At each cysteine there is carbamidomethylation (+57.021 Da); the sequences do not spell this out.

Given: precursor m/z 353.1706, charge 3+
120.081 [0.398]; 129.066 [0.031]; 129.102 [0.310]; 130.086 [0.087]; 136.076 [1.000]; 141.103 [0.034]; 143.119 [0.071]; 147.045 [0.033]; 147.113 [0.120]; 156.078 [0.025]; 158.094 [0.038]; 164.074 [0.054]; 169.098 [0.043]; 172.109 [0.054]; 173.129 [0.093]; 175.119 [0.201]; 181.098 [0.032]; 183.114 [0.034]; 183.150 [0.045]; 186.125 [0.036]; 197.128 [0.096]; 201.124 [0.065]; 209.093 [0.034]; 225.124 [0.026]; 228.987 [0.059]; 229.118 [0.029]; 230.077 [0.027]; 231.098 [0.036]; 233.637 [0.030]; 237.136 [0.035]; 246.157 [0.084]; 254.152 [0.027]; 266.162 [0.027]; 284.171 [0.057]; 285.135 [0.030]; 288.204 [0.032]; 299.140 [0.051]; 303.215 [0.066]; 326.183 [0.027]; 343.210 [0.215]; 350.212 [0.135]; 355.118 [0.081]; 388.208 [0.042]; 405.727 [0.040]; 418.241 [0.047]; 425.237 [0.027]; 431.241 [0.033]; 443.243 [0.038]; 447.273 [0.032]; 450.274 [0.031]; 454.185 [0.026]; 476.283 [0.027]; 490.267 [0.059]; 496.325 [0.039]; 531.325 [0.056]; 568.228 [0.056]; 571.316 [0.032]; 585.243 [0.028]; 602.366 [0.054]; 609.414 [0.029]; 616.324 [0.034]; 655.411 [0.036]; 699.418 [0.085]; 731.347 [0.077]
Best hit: CGHVNFPAR
ID confidence: 98%
Formula: C45H68N16O12S; Error: -2.2 ppm; Bond coverage: 6 of 8; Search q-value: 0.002
Assigned peaks: y1 at 175.12, y2 at 246.16, y3 at 343.21, y3^2+ at 172.11, b3 at 355.12, b4 at 454.19, b5 at 568.23, y1-NH3 at 158.09, y3-NH3 at 326.18, immonium F at 120.08

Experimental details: The sample: organism: Metallosphaera javensis and Candidatus Micrarchaeota ARM-1; material: whole cells; treatment: co-culture with symbiont ARM-1. Protease for the digest: trypsin. Instrument used: Orbitrap Exploris 480. Fragmentation used: HCD.